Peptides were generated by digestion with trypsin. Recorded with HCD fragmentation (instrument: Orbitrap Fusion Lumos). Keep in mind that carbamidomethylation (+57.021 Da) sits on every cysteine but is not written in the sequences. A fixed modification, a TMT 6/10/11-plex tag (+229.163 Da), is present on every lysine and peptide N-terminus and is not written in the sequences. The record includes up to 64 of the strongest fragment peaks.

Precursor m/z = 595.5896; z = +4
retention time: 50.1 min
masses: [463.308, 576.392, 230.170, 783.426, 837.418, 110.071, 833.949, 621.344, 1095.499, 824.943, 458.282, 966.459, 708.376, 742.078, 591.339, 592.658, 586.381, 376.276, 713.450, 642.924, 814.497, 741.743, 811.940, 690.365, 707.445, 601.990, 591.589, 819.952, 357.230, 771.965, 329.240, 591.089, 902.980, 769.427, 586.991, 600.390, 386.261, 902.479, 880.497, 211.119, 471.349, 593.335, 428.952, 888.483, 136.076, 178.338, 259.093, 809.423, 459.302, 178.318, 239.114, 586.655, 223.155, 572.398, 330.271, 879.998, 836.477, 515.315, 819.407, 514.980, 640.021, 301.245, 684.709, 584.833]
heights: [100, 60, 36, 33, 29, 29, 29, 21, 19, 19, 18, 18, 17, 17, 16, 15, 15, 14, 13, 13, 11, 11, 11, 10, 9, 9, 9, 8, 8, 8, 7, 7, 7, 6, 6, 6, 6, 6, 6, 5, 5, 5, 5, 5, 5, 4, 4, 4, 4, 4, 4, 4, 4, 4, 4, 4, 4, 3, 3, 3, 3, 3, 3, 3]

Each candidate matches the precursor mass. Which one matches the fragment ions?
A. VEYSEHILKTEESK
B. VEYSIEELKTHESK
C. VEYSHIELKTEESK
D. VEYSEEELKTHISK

The answer is D.

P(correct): 99%
Annotation:
mz,ion
110.071,immonium H
136.076,immonium Y
211.119,TH-CO internal
230.170,intact tag
239.114,TH internal
259.093,EE internal
301.245,a1+
329.240,b1+
357.230,y4++
376.276,y1+
428.952,y7+++
458.282,b2+
463.308,y2+
471.349,LK internal
514.980,y9+++
515.315,y9+++ isotope
572.398,LKT internal
576.392,y3+
586.381,y6++
591.089,precursor-H2O++++
591.339,precursor-NH3++++
591.589,precursor-NH3++++ isotope
600.390,ELK internal
601.990,b11+++
621.344,b3+
642.924,y7++
690.365,b4-H2O+
707.445,y8++
708.376,b4+
713.450,y4+
771.965,y9++
783.426,b9++
809.423,a5+
814.497,y5+
819.407,b5-H2O+
824.943,b10-H2O++
833.949,b10++
837.418,b5+
879.998,y11++
880.497,y11++ isotope
902.479,b11++
902.980,b11++ isotope
966.459,b6+
1095.499,b7+